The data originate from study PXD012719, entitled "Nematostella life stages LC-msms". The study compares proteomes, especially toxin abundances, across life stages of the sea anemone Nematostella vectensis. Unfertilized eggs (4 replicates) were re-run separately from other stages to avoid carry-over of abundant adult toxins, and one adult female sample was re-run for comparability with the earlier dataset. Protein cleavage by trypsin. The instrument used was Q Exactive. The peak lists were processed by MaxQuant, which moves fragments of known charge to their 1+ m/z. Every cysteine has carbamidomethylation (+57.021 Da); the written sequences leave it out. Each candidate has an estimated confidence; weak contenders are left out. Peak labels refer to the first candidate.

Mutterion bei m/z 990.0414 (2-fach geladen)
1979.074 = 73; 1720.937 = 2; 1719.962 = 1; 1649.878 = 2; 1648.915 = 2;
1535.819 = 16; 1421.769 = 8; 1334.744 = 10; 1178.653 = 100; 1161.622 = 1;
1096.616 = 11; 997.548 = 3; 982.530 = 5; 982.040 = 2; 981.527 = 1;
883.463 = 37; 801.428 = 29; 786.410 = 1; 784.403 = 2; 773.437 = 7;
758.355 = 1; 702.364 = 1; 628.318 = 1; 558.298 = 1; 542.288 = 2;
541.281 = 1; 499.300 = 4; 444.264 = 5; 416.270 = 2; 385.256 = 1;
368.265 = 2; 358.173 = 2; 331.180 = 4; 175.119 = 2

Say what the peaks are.
175.119 [y1 +R]; 385.256 [y3 +PI]; 499.300 [y4 +N]; 786.410 [y7 +GTE]; 883.463 [y8 +P]; 982.530 [y9 +V]; 1178.653 [y11 +PV]; 1334.744 [y13 +GV]; 1421.769 [y14 +S]; 1535.819 [y15 +N]; 1648.915 [y16 +I]; 331.180 [b3 +KMA]; 444.264 [b4 +I]; 702.364 [b7 +NSG]; 801.428 [b8 +V]; 997.548 [b10 +PV]; 1096.616 [b11 +V]; 1161.622 [y11-NH3]; 541.281 [b5-NH3]; 628.318 [b6-NH3]; 784.403 [b8-NH3]; 416.270 [a4]; 773.437 [a8]; 981.527 [prec-NH3^2+]; 1979.074 [prec]; 358.173 [int. NSGV]

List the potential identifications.
KMAINSGVPVVPGTENPIR
ID confidence: 0.99

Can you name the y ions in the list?
y1, y3, y4, y7, y8, y9, y11, y13, y14, y15 and y16.

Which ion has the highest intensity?
Ion y11 is the peak at m/z 1178.653: the last 11 residues (PVVPGTENPIR), charge 1+.

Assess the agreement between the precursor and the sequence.
By calculation the m/z is 990.0408, which means an error of +0.6 ppm.

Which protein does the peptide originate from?
Pyruvate carboxylase (NEMVEDRAFT_v1g178585, A7RIZ1), residues 170 to 188; number of other genes with the same peptide: 1.